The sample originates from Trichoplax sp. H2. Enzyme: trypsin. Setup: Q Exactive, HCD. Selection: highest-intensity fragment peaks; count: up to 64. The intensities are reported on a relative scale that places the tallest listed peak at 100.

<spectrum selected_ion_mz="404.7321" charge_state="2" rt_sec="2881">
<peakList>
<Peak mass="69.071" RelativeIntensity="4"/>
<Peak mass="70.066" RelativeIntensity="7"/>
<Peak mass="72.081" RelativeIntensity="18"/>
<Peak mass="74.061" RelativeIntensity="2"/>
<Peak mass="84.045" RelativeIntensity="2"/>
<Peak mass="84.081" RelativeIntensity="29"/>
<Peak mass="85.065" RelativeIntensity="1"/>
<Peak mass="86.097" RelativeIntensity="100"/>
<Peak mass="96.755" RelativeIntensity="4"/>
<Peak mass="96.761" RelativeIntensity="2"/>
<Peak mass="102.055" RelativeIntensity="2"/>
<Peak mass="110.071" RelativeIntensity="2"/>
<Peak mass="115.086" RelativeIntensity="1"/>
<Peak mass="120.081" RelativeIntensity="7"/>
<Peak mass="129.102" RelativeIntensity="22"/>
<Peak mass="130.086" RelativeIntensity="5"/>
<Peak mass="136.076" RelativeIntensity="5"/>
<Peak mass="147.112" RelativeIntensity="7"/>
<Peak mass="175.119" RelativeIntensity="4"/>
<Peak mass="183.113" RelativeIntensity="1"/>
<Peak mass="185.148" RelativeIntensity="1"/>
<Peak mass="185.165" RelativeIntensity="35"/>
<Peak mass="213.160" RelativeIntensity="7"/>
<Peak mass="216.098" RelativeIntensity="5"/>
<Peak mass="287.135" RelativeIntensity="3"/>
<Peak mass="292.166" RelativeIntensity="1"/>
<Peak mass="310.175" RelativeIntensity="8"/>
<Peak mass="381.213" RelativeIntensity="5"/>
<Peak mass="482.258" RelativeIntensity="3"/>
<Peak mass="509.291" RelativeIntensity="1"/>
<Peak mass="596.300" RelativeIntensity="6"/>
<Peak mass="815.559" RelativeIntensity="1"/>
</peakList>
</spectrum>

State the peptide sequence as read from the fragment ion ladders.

Precursor neutral mass is 807.450 Da (m/z 404.7321, charge state 2+).

y ladder as read from the C-terminus, with water plus a proton (19.018) as the base:
y1 147.112: +128.094 = K
y2 310.175: +163.063 = Y
y3 381.213: +71.038 = A
y4 482.258: +101.045 = T
y5 596.300: +114.042 = N
Subtracting the last y ion from MH+: 212.16 = a gap that may be L/I + V (this step gives no order)

These steps get as far as {212.16}NTAYK, leaving the gaps open.

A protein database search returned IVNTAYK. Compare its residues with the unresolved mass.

212.16 = IV (calculated 212.152)
Calculated mass 807.449 Da; observed 807.450 Da.

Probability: 0.99
Peaks accounted for:
* 147.112 = y(1)
* 310.175 = y(2)
* 381.213 = y(3)
* 482.258 = y(4)
* 596.300 = y(5)
* 213.160 = b(2)
* 129.102 = y(1)-H2O
* 130.086 = y(1)-NH3
* 292.166 = y(2)-H2O
* 185.165 = a(2)
* 216.098 = NT internal
* 287.135 = NTA internal
* 72.081 = Imm-V
* 74.061 = Imm-T
* 84.081 = Imm-K-NH3
* 86.097 = Imm-L/I
* 136.076 = Imm-Y